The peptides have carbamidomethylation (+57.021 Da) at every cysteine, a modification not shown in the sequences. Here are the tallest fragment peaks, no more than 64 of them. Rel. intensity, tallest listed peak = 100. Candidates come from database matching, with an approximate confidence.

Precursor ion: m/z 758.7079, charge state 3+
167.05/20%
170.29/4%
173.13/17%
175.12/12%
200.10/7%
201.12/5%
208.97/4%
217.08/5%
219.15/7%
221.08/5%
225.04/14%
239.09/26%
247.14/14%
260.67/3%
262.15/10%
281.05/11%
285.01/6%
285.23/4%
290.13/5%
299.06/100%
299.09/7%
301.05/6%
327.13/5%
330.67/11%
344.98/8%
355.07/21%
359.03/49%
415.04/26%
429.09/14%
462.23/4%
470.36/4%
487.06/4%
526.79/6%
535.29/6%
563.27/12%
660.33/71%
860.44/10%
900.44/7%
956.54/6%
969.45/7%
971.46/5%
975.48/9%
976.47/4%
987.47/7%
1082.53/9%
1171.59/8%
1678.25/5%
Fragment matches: 175.12 y1, 262.15 y2, 462.23 y4, 563.27 y5, 660.33 y6, 330.67 y6 2+, 860.44 y8, 975.48 y9, 201.12 b2, 900.44 b8, 987.47 b9, 1171.59 b11, 969.45 b9-H2O, 1082.53 b10-H2O, 173.13 a2
Best match: SLGAWHTFSLAQDTVPTAESR
Est. probability: 99%
Modifications: none
Precursor mass error: -2.5 ppm
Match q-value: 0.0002
Organism: Nitrospira moscoviensis
Measured neutral mass: 2273.102 Da

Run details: The biological material was derived from Nitrospira moscoviensis. Sample conditions: run type: fraction series; strain: M-1; genome: NZ_CP011801.1; material: cells; medium: NOB mineral salts medium with nitrite; setting: membrane bioreactor, steady state; extract: soluble protein fraction, high pH reversed-phase fractionated; fraction: high pH fraction 7. Proteolysis was carried out with trypsin. Acquired on Q Exactive.